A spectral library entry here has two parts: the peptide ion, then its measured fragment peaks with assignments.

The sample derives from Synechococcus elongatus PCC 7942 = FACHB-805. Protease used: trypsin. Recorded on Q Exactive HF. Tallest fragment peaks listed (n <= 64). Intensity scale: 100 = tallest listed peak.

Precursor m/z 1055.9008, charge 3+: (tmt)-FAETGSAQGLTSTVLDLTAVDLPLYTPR
143.118 [7] = int GL-CO
171.076 [8]
171.113 [7] = int GL
175.119 [19] = y1
183.149 [13] = int LP-CO
186.087 [7] = int QG
200.103 [7] = int AQ
201.123 [10] = int TV
211.144 [15] = int LP
215.139 [10] = int LT
229.118 [8] = int LD
230.170 [14] = whole tag
254.114 [10]
254.150 [7] = int GLT-H2O
255.145 [17] = y2-NH3
272.124 [8]
272.160 [14] = int GLT
272.172 [35] = y2
323.171 [7]
328.187 [7] = int VLD
329.193 [9]
373.219 [30] = y3
374.207 [8] = int PLY
376.275 [11]
377.238 [7] = b1
383.192 [11]
402.708 [11]
438.227 [23]
447.232 [9]
448.276 [9] = b2
475.255 [7] = int PLYT
502.256 [7]
511.262 [10]
530.767 [8]
539.772 [100]
577.318 [22] = b3
596.314 [23]
637.833 [9]
646.838 [59]
678.366 [15] = b4
713.862 [9]
722.867 [10]
735.386 [13] = b5
746.419 [66] = y6
781.406 [8]
804.408 [10] = b6-H2O
815.477 [8]
822.419 [29] = b6
859.503 [89] = y7
875.446 [10] = b7-H2O
893.456 [33] = b7
974.530 [38] = y8
1021.515 [46] = b8
1073.599 [34] = y9
1078.537 [56] = b9
1144.636 [31] = y10
1163.624 [7] = a10
1191.621 [33] = b10
1245.684 [30] = y11
1292.669 [14] = b11
1358.768 [9] = y12
1462.738 [8] = b13-H2O
1473.793 [14] = y13
1586.880 [14] = y14
Match confidence: confident

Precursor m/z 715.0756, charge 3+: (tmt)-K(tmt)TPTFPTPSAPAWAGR
110.072 [59]
112.087 [11] = immonium R-NH3
112.113 [11]
115.087 [8]
120.081 [52] = immonium F
136.076 [60]
143.118 [11]
158.093 [34] = y1-NH3
159.092 [23] = immonium W
167.082 [12]
169.097 [10]
169.134 [8]
171.113 [21]
173.150 [8]
175.119 [53] = y1
176.160 [9]
181.097 [9]
183.149 [15]
185.092 [12]
186.088 [54]
188.160 [9]
199.108 [13]
199.144 [54]
211.456 [9]
227.139 [29]
230.170 [100] = whole tag
238.119 [13] = int PSA-H2O
248.181 [53]
256.129 [8] = int PSA
280.221 [8]
317.203 [8]
330.744 [18]
344.742 [18] = b2^2
355.176 [8] = int PAW
367.229 [15]
376.276 [26]
421.779 [18]
426.214 [8] = int APAW
429.795 [40]
443.792 [51] = b4^2
481.316 [13]
489.257 [8] = y4
503.329 [61]
517.327 [42] = b5^2
558.345 [11]
563.351 [8]
587.428 [16] = b1
602.382 [9]
616.377 [13] = b7^2
657.347 [39] = y6
688.476 [14] = b2
728.384 [11] = y7
815.416 [21] = y8
820.470 [11]
872.535 [10]
886.577 [11] = b4
912.469 [68] = y9
962.468 [9]
1005.650 [16] = a5
1013.517 [13] = y10
1033.646 [12] = b5
1110.570 [42] = y11
1131.472 [13]
1301.578 [9]
Match confidence: confident

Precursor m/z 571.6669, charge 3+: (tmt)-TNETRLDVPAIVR
110.072 [21]
112.087 [14] = immonium R-NH3
115.087 [15]
116.071 [10]
120.081 [15]
136.076 [23]
141.102 [9] = int PA-CO
142.098 [8]
143.118 [6]
157.109 [5] = y1-H2O
158.093 [21] = y1-NH3
167.093 [5]
169.097 [16] = int PA
173.150 [4]
175.119 [100] = y1
176.160 [7]
183.149 [6]
188.160 [7]
201.124 [5]
230.170 [63] = whole tag
241.130 [11]
248.181 [59]
255.145 [5]
257.161 [12] = y2-NH3
272.172 [34]
274.187 [5] = y2
278.184 [7] = y5^2
282.181 [10] = int PAI
294.181 [5]
330.234 [6]
331.218 [9] = b1
358.229 [17]
376.276 [21]
381.249 [5] = int VPAI
416.230 [8] = b5^2
433.297 [12]
445.261 [12] = b2
457.297 [6]
458.308 [7] = y4
475.345 [5]
486.267 [6] = int TRLD
494.293 [7]
530.286 [55] = b7^2
538.335 [5] = y5-NH3
546.309 [15] = a3
555.362 [41] = y5
574.304 [30] = b3
579.819 [14] = b8^2
603.366 [5]
628.346 [9] = b9^2
649.867 [14]
654.430 [41] = y6
663.864 [34] = b10^2
675.351 [6] = b4
692.377 [4]
706.409 [9]
720.407 [8] = b11^2
769.460 [11] = y7
777.933 [6]
778.433 [14]
814.426 [9] = b5-NH3
882.540 [11] = y8
902.436 [5]
1042.537 [11] = b7-NH3
Match confidence: confident

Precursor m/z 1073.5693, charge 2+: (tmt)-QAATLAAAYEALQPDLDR
110.072 [8]
112.087 [6] = immonium R-NH3
120.081 [9]
136.076 [19] = immonium Y
158.093 [10] = y1-NH3
169.134 [5]
173.150 [8]
175.119 [86] = y1
176.160 [10]
186.153 [6]
188.160 [8]
213.087 [11] = int PD
230.170 [100] = whole tag
247.197 [8]
248.181 [27]
273.119 [6] = y2-NH3
315.259 [6]
326.171 [6] = int PDL
330.234 [28] = a1
343.254 [14]
358.229 [57] = b1
364.150 [7] = int AYE
376.276 [24]
393.240 [7]
401.271 [10] = a2
403.230 [52] = y3
428.758 [8]
429.266 [41] = b2
441.198 [6] = int PDLD
456.338 [7]
464.276 [6]
472.308 [7] = a3
500.303 [35] = b3
557.325 [7]
562.376 [6]
573.356 [6] = a4
583.339 [7] = b4-H2O
598.283 [10] = y5-NH3
601.351 [35] = b4
615.307 [16] = y5
696.424 [7] = b5-H2O
714.435 [23] = b5
785.472 [27] = b6
814.451 [64]
856.509 [17] = b7
927.488 [13] = y8
927.547 [14] = b8
933.525 [14]
961.519 [24]
1290.634 [6] = y11
1291.617 [6]
1361.670 [10] = y12
1362.673 [11] = y12 isotope
1432.706 [11] = y13
1433.709 [15] = y13 isotope
1545.794 [6] = y14
1546.794 [8] = y14 isotope
1646.839 [7] = y15
1647.839 [9] = y15 isotope
1717.877 [5] = y16
1718.881 [8] = y16 isotope
1788.914 [7] = y17
1789.917 [10] = y17 isotope
1989.018 [9]
Match confidence: confident

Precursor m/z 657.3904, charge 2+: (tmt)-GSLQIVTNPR
110.072 [13]
112.087 [10] = immonium R-NH3
115.087 [8]
119.050 [10]
136.076 [100]
141.066 [7]
155.082 [17]
158.093 [16] = y1-NH3
159.077 [7]
175.119 [47] = y1
187.072 [10]
199.072 [8]
212.103 [11]
213.069 [7]
217.082 [9]
230.170 [44] = whole tag
248.181 [21]
255.145 [22] = y2-NH3
263.687 [6]
272.172 [15] = y2
288.203 [12]
299.679 [46]
326.145 [15]
344.250 [10]
349.213 [7]
369.189 [10] = y3-NH3
370.674 [11]
374.224 [8] = b2
376.276 [9]
386.272 [9]
398.748 [8]
428.267 [6]
433.259 [12]
442.264 [30]
487.308 [8] = b3
519.301 [20]
528.260 [8]
533.814 [7]
544.366 [7]
547.812 [36]
581.325 [10]
590.836 [18]
598.352 [22]
604.833 [63]
615.367 [29] = b4
626.354 [7]
629.308 [14]
640.351 [9]
680.393 [6]
697.419 [9]
700.345 [17]
728.451 [16] = b5
783.382 [7]
796.488 [7]
827.520 [8] = b6
855.525 [7]
865.510 [7]
883.520 [11]
884.430 [15]
999.458 [8]
1094.617 [6]
1155.648 [12]
1156.648 [25]
1185.521 [9]
Match confidence: confident